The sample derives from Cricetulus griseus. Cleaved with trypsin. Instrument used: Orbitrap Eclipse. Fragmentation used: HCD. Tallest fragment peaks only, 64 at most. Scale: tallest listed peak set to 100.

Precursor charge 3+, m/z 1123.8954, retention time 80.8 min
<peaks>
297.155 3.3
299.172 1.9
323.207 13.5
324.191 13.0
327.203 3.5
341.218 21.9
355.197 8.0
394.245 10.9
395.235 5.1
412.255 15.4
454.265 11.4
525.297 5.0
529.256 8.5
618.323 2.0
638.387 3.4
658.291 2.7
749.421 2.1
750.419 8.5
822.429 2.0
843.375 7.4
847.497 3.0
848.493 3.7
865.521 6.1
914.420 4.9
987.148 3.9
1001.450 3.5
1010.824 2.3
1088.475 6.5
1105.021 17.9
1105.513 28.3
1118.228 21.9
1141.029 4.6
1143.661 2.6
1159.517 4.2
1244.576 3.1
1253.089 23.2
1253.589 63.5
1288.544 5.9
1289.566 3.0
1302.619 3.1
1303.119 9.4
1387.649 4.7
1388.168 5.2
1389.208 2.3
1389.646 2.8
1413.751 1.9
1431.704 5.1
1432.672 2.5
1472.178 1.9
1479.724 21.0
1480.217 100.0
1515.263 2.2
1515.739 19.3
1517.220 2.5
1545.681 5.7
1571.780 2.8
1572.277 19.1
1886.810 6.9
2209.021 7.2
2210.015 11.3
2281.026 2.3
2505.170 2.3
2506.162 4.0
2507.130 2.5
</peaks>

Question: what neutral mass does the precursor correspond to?
Computed: 3368.664 Da. Method: (m/z − 1.00728) × 3.

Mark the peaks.
1253.589  y24²⁺ isotope
1105.513  y21²⁺ isotope
1253.089  y24²⁺
341.218  b3
1118.228  p-NH3³⁺
1479.724  y29²⁺
1105.021  y21²⁺
412.255  b4
323.207  b3-H2O
324.191  b3-NH3
454.265  PSGLV internal
2210.015  y21 isotope
394.245  b4-H2O
1303.119  y25²⁺ isotope
529.256  y4
355.197  KPE internal
843.375  y7
2209.021  y21
1886.810  y18
1088.475  y10
865.521  b9
1288.544  y12
1545.681  y15
395.235  b4-NH3
914.420  y8
1387.649  y13
1159.517  y11
2506.162  y24 isotope
848.493  b9-NH3
1001.450  y9
297.155  PQA internal
1244.576  y24-NH3²⁺
1302.619  y25²⁺
847.497  b9-H2O
1571.780  y31²⁺
658.291  y5
1143.661  b12-H2O
2505.170  y24
1515.263  y30²⁺
749.421  b8-NH3

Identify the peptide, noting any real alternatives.
QVLAPSGLVPQAPPKPEDSAVEASSAGQEPC(cam)PR
How sure: very high

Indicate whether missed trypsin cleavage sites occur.
Count: 0.